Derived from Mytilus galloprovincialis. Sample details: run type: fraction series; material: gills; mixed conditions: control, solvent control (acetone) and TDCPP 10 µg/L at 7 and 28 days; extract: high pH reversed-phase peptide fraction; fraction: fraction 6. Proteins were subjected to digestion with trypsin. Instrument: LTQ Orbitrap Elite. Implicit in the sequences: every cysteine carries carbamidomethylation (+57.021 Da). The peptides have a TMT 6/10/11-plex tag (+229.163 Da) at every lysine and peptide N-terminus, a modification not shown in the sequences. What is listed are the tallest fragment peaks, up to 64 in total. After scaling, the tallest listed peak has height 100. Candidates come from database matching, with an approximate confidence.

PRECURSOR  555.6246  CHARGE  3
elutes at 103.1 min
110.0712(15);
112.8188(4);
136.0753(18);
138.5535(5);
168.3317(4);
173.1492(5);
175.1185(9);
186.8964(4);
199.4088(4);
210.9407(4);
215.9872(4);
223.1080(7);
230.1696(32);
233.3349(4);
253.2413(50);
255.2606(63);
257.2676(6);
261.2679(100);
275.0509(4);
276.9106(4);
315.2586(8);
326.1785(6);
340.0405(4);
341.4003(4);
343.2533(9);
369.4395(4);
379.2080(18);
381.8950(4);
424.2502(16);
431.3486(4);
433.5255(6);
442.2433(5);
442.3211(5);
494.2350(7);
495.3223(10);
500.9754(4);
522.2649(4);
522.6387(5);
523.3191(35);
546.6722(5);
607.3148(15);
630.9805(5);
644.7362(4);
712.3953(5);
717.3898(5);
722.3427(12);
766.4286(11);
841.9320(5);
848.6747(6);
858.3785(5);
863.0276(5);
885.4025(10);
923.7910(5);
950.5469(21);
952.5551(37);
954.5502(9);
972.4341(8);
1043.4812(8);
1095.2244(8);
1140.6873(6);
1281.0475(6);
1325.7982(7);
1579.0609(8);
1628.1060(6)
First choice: HGVVASYDIDGFR (0.99)
PTMs: only the fixed ones
Intensity explained: 29%
Bonds covered: 10 of 12
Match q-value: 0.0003
Protein: DUF1330 domain-containing protein (MGAL_10B028716, A0A8B6EC95)
Order taken from the database: H1-G2, G11-F12
Explained peaks: 110.0712 [H immonium]; 136.0753 [Y immonium]; 175.1185 [y1]; 230.1696 [intact tag]; 379.2080 [y3]; 424.2502 [b2]; 494.2350 [y4]; 495.3223 [a3]; 523.3191 [b3]; 607.3148 [y5]; 722.3427 [y6]; 885.4025 [y7]; 972.4341 [y8]; 1043.4812 [y9]